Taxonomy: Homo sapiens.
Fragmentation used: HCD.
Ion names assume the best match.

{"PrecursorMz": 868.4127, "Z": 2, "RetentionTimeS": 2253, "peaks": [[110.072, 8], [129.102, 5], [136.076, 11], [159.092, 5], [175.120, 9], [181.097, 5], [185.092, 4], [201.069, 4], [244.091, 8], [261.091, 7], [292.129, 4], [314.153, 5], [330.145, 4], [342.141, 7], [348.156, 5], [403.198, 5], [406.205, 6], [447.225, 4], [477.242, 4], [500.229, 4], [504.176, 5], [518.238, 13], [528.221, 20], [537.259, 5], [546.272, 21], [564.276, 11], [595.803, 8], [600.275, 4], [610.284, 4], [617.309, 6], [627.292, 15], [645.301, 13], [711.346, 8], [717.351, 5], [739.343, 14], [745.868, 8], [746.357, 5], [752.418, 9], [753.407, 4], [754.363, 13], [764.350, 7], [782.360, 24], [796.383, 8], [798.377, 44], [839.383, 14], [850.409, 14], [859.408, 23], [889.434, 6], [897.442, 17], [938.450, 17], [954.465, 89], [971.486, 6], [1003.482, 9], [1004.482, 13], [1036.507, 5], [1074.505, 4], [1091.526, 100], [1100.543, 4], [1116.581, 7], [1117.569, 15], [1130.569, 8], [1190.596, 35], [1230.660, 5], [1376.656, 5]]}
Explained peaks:
175.120 y1 +R
406.205 y4 +SGS
477.242 y5 +A
564.276 y6 +S
711.346 y7 +F
798.377 y8 +S
897.442 y9 +V
954.465 y10 +G
1091.526 y11 +H
546.272 y11²⁺
1190.596 y12 +V
595.803 y12²⁺
717.351 y14²⁺ +GW
745.868 y15²⁺ +G
796.383 y16²⁺ +T
645.301 b7
782.360 b8 +H
839.383 b9 +G
938.450 b10 +V
1074.505 y11-NH3
537.259 y11-H2O²⁺
342.141 b5-H2O
528.221 b6-H2O
627.292 b7-H2O
764.350 b8-H2O
617.309 a7
754.363 a8
859.408 prec-H2O²⁺
110.072 immonium H
159.092 immonium W
Potential peptides:
  SGTGGWVHGVSFSASGSR (almost certain, 99%)
Modified residues: none
Calculated monoisotopic mass: 1734.8074 Da
Error: +2.0 ppm
Backbone bonds with an ion: 13 of 17
Observed mass: 1734.811 Da
Stretches of unproven order: S1-G2, G5-W6, S15-S17